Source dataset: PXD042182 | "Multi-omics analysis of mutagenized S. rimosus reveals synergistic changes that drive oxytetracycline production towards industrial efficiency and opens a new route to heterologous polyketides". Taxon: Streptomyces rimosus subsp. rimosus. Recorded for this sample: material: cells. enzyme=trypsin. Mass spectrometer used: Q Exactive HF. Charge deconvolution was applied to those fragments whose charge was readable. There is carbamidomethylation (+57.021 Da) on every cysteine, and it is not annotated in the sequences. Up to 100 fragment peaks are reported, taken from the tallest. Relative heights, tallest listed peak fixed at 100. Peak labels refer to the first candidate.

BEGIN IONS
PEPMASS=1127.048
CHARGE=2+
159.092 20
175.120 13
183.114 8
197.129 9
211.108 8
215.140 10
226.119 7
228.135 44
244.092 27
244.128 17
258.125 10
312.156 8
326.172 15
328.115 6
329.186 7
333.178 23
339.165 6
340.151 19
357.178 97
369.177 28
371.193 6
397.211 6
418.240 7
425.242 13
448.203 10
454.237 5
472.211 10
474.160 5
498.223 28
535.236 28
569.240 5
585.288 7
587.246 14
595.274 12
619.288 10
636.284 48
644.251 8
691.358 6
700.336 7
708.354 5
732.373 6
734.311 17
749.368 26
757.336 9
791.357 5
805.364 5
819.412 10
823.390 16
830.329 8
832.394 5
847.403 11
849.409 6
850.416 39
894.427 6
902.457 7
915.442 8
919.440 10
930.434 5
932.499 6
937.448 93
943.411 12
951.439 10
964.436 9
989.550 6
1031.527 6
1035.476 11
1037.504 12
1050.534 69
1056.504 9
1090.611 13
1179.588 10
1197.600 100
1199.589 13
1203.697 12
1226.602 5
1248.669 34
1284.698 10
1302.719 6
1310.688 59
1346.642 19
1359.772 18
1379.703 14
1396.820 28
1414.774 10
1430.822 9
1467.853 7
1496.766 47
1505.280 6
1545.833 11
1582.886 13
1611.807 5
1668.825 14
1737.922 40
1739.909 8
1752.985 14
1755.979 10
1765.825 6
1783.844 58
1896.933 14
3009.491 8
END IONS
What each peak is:
333.178	y3 +GEK
448.203	y4 +D
535.236	y5 +S
636.284	y6 +T
749.368	y7 +L
850.416	y8 +T
937.448	y9 +S
1050.534	y10 +L
1197.600	y11 +F
1310.688	y12 +L
1496.766	y13 +W
1611.807	y14 +D
1668.825	y15 +G
1783.844	y16 +D
1896.933	y17 +I
228.135	b2 +IN
357.178	b3 +E
585.288	b5 +ID
757.336	b7 +GD
943.411	b8 +W
1056.504	b9 +L
919.440	y9-H2O
1179.588	y11-H2O
1765.825	y16-H2O
211.108	b2-NH3
339.165	b3-H2O
340.151	b3-NH3
329.186	a3
197.129	internal-TL-H2O
215.140	internal-TL
244.092	internal-NE
474.160	internal-DGDW
159.092	imm. W
Likeliest peptide: INEIDGDWLFLSTLTSDGEK
Reliability: 99%
PTMs: none; Intensity explained: 56%; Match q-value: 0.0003